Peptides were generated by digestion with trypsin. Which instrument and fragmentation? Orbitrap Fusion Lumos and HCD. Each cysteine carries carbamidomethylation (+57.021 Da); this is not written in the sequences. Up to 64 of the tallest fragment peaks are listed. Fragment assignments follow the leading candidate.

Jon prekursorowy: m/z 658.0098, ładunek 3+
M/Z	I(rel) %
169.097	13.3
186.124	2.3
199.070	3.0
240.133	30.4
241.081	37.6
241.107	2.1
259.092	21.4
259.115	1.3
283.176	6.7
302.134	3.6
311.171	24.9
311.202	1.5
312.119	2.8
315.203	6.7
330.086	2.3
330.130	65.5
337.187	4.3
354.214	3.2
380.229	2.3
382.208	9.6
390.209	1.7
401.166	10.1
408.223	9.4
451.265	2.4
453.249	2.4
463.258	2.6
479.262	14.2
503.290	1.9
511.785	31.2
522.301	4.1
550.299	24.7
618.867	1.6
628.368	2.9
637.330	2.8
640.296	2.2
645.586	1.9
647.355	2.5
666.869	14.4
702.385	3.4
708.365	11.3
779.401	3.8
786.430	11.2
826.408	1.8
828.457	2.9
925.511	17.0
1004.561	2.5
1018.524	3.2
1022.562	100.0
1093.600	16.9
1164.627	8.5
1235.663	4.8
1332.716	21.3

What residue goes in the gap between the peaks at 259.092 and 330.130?
Delta = 71.038; match: alanine (A) (residue mass 71.037).

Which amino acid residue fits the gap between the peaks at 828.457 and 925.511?
A difference of 97.054 is observed; it matches proline (P), residue mass 97.053.

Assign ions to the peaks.
y3 at 315.203, y7 at 828.457, y8 at 925.511, y8++ at 463.258, y9 at 1022.562, y9++ at 511.785, y10 at 1093.600, y11 at 1164.627, y12 at 1235.663, y13 at 1332.716, y13++ at 666.869, y14++ at 702.385, y16++ at 786.430, b2 at 259.092, b3 at 330.130, b4 at 401.166, b7 at 640.296, y9-H2O at 1004.561, b2-H2O at 241.081, b3-H2O at 312.119, a3 at 302.134, internal AP at 169.097, internal AAP at 240.133, internal AAPA at 311.171, internal PAAP at 337.187, internal PAAPA at 408.223, internal PAAPAA at 479.262, internal PPAEK[+114.0429] at 637.330, internal PPAEK[+114.0429]A at 708.365

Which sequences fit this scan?
1. [+42.0106]-SEAAPAAPAAAPPAEK[+114.0429]APAK | near certain, 98%